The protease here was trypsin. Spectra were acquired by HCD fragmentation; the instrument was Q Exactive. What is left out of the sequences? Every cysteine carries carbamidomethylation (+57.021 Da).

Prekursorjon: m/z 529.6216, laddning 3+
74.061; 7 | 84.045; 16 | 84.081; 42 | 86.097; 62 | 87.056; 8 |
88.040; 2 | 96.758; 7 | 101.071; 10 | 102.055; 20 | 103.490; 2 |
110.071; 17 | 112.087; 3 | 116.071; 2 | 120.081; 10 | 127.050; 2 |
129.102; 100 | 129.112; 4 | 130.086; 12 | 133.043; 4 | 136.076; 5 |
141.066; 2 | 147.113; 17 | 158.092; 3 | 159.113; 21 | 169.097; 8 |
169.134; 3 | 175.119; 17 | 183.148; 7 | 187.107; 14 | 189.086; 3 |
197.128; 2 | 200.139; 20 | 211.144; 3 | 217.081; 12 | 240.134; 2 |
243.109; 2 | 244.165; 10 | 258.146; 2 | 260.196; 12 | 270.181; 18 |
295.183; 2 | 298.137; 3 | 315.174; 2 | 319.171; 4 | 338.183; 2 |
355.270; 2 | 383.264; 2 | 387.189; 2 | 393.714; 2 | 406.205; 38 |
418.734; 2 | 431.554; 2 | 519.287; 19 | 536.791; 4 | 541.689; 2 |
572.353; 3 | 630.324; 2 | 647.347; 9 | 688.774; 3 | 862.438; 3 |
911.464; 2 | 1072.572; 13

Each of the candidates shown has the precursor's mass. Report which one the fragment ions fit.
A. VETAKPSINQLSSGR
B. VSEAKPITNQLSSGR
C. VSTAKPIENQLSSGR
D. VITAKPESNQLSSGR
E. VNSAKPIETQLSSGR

VSEAKPITNQLSSGR, labeled B. The number of matched b and y ions is 5 for A, 11 for B, 6 for C, 5 for D and 5 for E.

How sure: firm
Assignments: 175.12 y_1, 319.17 y_3, 406.21 y_4, 519.29 y_5, 647.35 y_6, 862.44 y_8, 1072.57 y_10, 536.79 y_10(2+), 187.11 b_2, 387.19 b_4, 258.15 b_5(2+), 158.09 y_1-NH3, 630.32 y_6-NH3, 315.17 y_6-H2O(2+), 169.10 b_2-H2O, 298.14 b_3-H2O, 159.11 a_2, 74.06 Imm-T, 84.05 Imm-E-H2O, 84.08 Imm-K-NH3, 86.10 Imm-L/I, 87.06 Imm-N, 101.07 Imm-Q, 102.06 Imm-E, 112.09 Imm-R-NH3, 129.11 Imm-R